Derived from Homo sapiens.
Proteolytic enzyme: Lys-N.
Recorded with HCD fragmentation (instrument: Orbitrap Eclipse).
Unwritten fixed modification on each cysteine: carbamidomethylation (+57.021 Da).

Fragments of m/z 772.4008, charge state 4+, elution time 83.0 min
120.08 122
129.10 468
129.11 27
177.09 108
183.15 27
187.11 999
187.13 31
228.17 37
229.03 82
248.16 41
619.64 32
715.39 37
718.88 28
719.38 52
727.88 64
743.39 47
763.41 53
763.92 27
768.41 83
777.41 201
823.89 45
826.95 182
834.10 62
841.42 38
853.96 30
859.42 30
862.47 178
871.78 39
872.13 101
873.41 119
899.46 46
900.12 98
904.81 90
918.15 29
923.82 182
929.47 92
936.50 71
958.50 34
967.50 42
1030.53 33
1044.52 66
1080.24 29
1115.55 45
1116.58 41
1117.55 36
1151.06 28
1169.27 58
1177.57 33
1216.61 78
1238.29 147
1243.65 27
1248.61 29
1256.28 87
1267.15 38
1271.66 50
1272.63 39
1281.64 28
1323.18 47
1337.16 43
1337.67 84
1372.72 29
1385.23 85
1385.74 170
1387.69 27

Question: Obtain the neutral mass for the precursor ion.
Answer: Using (m/z − 1.00728) × 4, the mass is 3085.574 Da.

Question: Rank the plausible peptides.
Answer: KVLENAEGARTTPSVVAFTADGERLVGMPA - high

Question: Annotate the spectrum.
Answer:
- 187.11: y2 +PA
- 929.47: y9
- 1044.52: y10 +D
- 1115.55: y11 +A
- 1216.61: y12 +T
- 768.41: y23+++
- 228.17: b2 +KV
- 727.88: b14++
- 777.41: b15++ +V
- 826.95: b16++ +V
- 862.47: b17++ +A
- 834.10: b24+++
- 871.78: b25+++ +L
- 904.81: b26+++ +V
- 1385.23: b27++ +G
- 923.82: b27+++
- 967.50: b28+++ +M
- 718.88: b14-H2O++
- 719.38: b14-NH3++
- 853.96: b17-NH3++
- 120.08: Imm-F
- 129.11: Imm-R
- 1385.74: b27++ isotope

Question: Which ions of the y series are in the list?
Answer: y2, y9, y10, y11, y12 and y23.

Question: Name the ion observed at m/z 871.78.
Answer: m/z 871.78 is identified as b25+++, representing the first 25 residues (KVLENAEGARTTPSVVAFTADGERL), charge 3+.

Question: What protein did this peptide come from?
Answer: Stress-70 protein, mitochondrial (HSPA9, P38646), residues 76 to 105.

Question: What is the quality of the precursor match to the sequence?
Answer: m/z calculated: 772.4039. Resulting error: -4.1 ppm.